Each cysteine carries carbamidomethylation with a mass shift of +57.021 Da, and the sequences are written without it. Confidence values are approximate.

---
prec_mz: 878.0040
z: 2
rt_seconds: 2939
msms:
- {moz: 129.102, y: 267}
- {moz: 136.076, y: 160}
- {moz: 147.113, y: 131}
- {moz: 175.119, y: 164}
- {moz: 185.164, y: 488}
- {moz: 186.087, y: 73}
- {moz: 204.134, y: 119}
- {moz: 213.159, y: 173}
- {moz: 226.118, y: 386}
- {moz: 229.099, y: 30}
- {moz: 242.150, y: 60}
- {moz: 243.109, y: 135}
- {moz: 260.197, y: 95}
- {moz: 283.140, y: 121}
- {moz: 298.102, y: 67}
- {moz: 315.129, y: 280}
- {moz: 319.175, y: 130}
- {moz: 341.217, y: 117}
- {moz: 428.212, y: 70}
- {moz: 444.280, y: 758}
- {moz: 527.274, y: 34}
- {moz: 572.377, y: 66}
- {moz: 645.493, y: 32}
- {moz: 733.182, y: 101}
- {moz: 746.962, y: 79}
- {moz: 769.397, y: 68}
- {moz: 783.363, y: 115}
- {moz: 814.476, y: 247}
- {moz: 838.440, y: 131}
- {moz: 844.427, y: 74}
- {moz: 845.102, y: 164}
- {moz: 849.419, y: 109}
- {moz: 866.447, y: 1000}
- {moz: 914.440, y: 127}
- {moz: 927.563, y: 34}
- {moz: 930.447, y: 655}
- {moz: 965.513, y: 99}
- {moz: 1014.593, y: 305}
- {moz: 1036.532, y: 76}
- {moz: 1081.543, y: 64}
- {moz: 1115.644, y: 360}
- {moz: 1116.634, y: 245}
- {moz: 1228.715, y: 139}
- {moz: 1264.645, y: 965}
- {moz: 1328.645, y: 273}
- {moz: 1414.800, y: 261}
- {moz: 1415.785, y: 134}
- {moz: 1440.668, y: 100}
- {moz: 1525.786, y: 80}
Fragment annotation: 129.10 y1-18 | 147.11 y1 | 185.16 a2 | 213.16 b2 | 260.20 y2 | 315.13 internal QGE | 341.22 b3 | 428.21 internal IQGE | 444.28 y4 | 527.27 b5 | 572.38 y5 | 814.48 y7 | 927.56 y8 | 1014.59 y9 | 1115.64 y10 | 1228.72 y11 | 1414.80 y13
Best hit: VIQGELTSLNQKPSLK
Reliability: 99%
Modifications: none; Molecular formula: C77H135N21O25; Backbone bonds with an ion: 11 of 15; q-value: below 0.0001; Measured neutral mass: 1753.993 Da

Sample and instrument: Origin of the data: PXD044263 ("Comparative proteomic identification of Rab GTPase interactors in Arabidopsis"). Sample species: Arabidopsis thaliana. The sample: strain: Col-0; material: roots; treatment: naphthyl acetic acid; dose: 5 µM; time: 3 days after treatment (17 days growth); medium: 0.3x Murashige and Skoog, 1% sucrose, liquid; extract: anti-GFP co-immunoprecipitation of crosslinked microsomes. Cleaved with trypsin. Mass spectrometer used: Q Exactive.